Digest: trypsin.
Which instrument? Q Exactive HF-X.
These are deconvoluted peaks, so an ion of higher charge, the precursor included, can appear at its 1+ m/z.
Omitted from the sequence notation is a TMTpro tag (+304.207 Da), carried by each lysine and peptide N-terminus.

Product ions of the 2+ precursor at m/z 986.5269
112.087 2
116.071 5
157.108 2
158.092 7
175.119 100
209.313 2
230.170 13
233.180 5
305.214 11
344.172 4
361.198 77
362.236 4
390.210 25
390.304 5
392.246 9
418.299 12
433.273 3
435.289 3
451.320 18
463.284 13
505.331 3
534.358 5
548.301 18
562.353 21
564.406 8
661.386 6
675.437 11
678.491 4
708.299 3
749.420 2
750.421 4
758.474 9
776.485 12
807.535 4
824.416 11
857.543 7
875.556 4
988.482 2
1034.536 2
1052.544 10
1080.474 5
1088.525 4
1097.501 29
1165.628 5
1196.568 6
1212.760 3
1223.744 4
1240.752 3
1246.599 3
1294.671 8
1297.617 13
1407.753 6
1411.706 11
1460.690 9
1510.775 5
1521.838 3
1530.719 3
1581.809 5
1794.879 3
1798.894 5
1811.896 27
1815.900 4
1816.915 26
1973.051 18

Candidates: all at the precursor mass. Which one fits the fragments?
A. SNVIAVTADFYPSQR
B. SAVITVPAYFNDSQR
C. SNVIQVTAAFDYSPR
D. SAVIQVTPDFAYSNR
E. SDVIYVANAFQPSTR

B = SAVITVPAYFNDSQR.

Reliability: 0.99
Annotation: 112.087 Imm-R-NH3, 157.108 y1-H2O+, 158.092 y1-NH3+, 175.119 y1+, 305.214 tag ion, 390.210 y3+, 392.246 b1+, 435.289 a2+, 463.284 b2+, 534.358 a3+, 562.353 b3+, 675.437 b4+, 708.299 internal PAYFND, 758.474 b5-H2O+, 776.485 b5+, 857.543 b6-H2O+, 875.556 b6+, 1080.474 y9-NH3+, 1097.501 y9+, 1196.568 y10+, 1297.617 y11+